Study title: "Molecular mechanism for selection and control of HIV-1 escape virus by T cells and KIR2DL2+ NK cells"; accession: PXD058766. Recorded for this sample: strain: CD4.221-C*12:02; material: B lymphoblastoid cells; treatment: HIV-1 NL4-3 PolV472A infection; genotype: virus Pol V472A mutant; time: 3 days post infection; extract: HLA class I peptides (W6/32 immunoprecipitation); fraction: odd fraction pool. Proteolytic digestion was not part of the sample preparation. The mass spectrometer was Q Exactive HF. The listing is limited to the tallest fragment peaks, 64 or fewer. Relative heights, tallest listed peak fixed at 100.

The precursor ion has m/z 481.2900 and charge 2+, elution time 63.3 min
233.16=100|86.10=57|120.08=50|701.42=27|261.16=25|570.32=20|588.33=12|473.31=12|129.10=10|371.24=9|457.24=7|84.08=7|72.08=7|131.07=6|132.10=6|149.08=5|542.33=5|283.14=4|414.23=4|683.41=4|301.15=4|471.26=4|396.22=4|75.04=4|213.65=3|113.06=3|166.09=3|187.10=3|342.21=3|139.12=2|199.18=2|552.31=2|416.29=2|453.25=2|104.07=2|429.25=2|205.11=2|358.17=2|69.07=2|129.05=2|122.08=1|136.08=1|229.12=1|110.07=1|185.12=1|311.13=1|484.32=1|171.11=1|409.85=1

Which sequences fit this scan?
FIIDGKGVL
Confidence: 0.99
Close rivals: -

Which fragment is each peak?
  132.10 y1 +L
  416.29 y4 +KGV
  473.31 y5 +G
  588.33 y6 +D
  701.42 y7 +I
  261.16 b2 +FI
  570.32 y6-18
  683.41 y7-18
  471.26 b4-18
  233.16 a2
  229.12 ID internal
  301.15 DGK internal
  342.21 GKGV internal
  358.17 DGKG internal
  414.23 IDGK internal
  72.08 immonium V
  84.08 immonium K-17
  86.10 immonium L/I
  120.08 immonium F

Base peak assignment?
The ion observed at m/z 233.16 is a2. It represents the first 2 residues (FI), charge 1+, minus CO.

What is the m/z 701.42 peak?
The signal at m/z 701.42 is annotated y7: the last 7 residues (IDGKGVL), charge 1+.

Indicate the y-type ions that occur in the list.
y1, y4, y5, y6 and y7.

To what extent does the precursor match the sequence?
Compared with the calculated m/z (481.2895), the error amounts to +1.1 ppm.